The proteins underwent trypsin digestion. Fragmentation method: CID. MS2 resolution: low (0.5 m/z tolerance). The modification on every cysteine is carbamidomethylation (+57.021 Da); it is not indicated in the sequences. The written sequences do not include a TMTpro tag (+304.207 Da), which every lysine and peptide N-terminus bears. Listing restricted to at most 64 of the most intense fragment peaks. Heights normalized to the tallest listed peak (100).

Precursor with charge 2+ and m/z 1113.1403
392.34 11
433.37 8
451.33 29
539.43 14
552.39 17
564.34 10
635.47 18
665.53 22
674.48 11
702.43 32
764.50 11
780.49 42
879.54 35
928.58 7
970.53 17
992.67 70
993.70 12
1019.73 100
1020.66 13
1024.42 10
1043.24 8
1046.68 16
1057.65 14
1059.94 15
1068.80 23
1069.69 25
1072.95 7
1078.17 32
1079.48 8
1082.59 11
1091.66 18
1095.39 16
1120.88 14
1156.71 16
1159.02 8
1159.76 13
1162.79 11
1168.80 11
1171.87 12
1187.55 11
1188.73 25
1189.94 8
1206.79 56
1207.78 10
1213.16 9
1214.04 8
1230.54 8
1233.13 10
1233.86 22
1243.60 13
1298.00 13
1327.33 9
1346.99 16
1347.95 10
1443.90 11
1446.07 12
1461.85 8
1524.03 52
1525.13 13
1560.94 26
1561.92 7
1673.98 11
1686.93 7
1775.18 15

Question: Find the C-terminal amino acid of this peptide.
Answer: Lysine, symbol K.

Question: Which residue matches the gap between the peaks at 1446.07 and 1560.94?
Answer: The difference is 114.87, which corresponds to aspartate (D), residue mass 115.03.

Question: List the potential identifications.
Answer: QMTDVLLTPATDALK, 0.99

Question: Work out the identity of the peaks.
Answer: 1019.73 = y7; 992.67 = b6; 1206.79 = b8; 780.49 = b4; 879.54 = b5; 451.33 = y1; 1560.94 = y12; 1188.73 = b8-H2O; 665.53 = b3; 1233.86 = y9; 635.47 = y3; 1346.99 = y10; 1775.18 = b14 or y14-H2O; 1120.88 = y8; 1020.66 = y7 M+1; 1446.07 = y11; 993.70 = b6 M+1; 564.34 = b2; 1207.78 = b8 M+1; 1347.95 = y10 M+1; 1561.92 = y12 M+1

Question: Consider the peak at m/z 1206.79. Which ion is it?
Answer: That's b8 at m/z 1206.79, in other words the first 8 residues (QMTDVLLT), charge 1+.